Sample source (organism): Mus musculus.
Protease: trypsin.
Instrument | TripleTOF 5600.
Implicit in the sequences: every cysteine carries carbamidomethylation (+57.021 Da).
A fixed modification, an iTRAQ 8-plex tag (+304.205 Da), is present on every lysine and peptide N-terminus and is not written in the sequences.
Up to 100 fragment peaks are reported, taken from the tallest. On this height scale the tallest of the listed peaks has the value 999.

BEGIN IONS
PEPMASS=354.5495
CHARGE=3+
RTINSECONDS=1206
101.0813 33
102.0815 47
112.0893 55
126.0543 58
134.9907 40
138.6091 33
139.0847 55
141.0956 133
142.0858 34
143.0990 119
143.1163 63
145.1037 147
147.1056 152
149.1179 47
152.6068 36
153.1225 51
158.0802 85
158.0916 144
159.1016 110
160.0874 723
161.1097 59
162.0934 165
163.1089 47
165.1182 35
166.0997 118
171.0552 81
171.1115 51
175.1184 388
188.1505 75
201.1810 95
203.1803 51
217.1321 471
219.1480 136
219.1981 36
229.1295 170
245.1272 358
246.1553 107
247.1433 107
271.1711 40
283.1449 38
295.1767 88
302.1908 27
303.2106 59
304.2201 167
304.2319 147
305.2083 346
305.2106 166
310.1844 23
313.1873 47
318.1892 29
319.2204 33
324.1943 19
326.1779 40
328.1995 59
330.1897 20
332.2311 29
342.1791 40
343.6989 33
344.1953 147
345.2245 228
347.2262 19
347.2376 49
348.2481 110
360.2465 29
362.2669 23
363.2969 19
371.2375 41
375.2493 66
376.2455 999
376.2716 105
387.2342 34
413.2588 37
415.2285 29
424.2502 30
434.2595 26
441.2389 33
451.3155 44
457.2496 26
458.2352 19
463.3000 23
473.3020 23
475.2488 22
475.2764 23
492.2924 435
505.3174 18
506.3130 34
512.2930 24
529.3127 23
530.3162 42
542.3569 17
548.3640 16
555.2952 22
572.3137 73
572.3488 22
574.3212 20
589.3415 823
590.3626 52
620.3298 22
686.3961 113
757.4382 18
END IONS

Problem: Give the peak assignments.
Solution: y1 = 175.1184 | y2 = 246.1553 | y3 = 345.2245 | y4 = 492.2924 | y5 = 589.3415 | y5^2 = 295.1767 | y6 = 686.3961 | y6^2 = 343.6989 | b1 = 376.2455 | b2 = 473.3020 | y1-NH3 = 158.0916 | y2-NH3 = 229.1295 | y3-NH3 = 328.1995 | y5-NH3 = 572.3137 | a1 = 348.2481 | a3 = 542.3569 | int PPF = 342.1791 | int PFV = 344.1953 | whole tag = 305.2106

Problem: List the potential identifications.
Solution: APPFVAR
Confidence: confident, 99%
Other candidates: none in contention

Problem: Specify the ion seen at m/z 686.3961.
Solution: The annotation at m/z 686.3961 is y6, which stands for the last 6 residues (PPFVAR), charge 1+.